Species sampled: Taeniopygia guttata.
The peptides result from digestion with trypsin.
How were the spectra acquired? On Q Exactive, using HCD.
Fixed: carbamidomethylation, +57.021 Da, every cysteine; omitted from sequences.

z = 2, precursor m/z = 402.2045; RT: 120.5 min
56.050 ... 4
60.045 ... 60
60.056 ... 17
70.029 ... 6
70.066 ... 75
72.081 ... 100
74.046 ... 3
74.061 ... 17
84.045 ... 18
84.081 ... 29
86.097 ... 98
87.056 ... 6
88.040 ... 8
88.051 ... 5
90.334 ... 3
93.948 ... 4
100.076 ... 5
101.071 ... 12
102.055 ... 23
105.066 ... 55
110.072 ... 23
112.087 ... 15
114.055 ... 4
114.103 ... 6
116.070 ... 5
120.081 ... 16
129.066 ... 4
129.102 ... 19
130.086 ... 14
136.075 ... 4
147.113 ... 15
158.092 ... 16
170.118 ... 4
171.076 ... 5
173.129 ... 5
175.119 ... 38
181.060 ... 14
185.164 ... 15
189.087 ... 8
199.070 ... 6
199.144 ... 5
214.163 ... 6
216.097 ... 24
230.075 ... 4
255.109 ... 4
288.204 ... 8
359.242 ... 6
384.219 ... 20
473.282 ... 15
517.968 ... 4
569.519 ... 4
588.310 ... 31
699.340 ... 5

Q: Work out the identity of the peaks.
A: 175.119 = y1; 288.204 = y2; 359.242 = y3; 473.282 = y4; 588.310 = y5; 216.097 = b2; 158.092 = y1-NH3; 699.340 = y6-NH3; 199.070 = b2-NH3; 60.045 = a1; 84.045 = Imm-Q-NH3; 86.097 = Imm-L/I; 87.056 = Imm-N; 88.040 = Imm-D; 101.071 = Imm-Q; 112.087 = Imm-R-NH3

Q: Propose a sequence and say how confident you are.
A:
1. SQDNALR (confidence 0.99)

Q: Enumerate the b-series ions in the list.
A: b2.

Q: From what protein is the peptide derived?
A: SH3 domain-binding glutamic acid-rich-like protein 3 (SH3BGRL3, H0YS03), residues 444 to 450.